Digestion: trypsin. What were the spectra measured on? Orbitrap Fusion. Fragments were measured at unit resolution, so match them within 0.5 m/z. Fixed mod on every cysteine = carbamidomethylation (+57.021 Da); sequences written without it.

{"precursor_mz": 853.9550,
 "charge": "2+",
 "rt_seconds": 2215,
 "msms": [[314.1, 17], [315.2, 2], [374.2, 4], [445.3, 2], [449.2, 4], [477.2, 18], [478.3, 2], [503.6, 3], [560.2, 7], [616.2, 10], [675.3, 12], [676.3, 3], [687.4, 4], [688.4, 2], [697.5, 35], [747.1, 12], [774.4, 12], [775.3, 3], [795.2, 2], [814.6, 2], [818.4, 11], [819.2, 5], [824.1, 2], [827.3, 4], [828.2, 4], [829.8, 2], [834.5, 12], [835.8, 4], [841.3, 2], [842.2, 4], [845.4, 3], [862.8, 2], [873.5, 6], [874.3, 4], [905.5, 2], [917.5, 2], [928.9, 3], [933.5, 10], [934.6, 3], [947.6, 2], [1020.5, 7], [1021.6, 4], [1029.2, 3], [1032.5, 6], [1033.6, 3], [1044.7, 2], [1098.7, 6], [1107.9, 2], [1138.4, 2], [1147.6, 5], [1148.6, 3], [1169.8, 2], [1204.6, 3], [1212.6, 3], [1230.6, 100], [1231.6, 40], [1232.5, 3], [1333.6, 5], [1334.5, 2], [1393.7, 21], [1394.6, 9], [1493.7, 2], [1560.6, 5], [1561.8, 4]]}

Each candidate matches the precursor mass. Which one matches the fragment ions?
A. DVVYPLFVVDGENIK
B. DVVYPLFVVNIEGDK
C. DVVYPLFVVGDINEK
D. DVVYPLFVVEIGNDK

A, peptide DVVYPLFVVDGENIK. How many b and y ions match? 22 for A, 16 for B, 18 for C and 16 for D.

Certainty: almost certain
Labelled peaks:
314.1 b3+
374.2 y3+
449.2 a4+
477.2 b4+
478.3 b4+ isotope
560.2 y5+
616.2 y11++
675.3 y6+
676.3 y6+ isotope
687.4 b6+
688.4 b6+ isotope
697.5 y12++
747.1 y13++
774.4 y7+
775.3 y7+ isotope
834.5 b7+
873.5 y8+
905.5 a8+
933.5 b8+
934.6 b8+ isotope
1020.5 y9+
1021.6 y9+ isotope
1032.5 b9+
1033.6 b9+ isotope
1147.6 b10+
1148.6 b10+ isotope
1204.6 b11+
1212.6 y11-H2O+
1230.6 y11+
1231.6 y11+ isotope
1333.6 b12+
1334.5 b12+ isotope
1393.7 y12+
1394.6 y12+ isotope
1560.6 b14+
1561.8 b14+ isotope